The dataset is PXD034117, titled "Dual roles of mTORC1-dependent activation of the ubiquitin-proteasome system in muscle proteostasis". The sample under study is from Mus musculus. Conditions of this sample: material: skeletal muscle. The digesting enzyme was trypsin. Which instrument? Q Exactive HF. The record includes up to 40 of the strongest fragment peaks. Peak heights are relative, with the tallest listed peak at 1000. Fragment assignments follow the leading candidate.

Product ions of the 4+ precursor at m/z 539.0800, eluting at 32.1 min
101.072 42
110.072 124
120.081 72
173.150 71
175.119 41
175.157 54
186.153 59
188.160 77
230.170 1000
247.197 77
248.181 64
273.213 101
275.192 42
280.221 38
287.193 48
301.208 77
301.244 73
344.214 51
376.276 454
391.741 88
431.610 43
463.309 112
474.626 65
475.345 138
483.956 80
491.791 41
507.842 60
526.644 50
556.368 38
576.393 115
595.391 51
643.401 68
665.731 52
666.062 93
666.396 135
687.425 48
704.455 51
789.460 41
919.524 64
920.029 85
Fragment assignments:
376.276  y1
475.345  y2
576.393  y3
704.455  y4
595.391  b4(2+)
483.956  b6(3+)
789.460  b7(2+)
526.644  b7(3+)
687.425  y4-NH3
344.214  y4-NH3(2+)
101.072  imm. Q
230.170  intact tag
Ranked matches: {"[TMT6plex]-MK[TMT6plex]K[TMT6plex]NMEQTVK[TMT6plex]": "99%"}
Share of listed intensity explained: 52%; Bond coverage: 5 of 9; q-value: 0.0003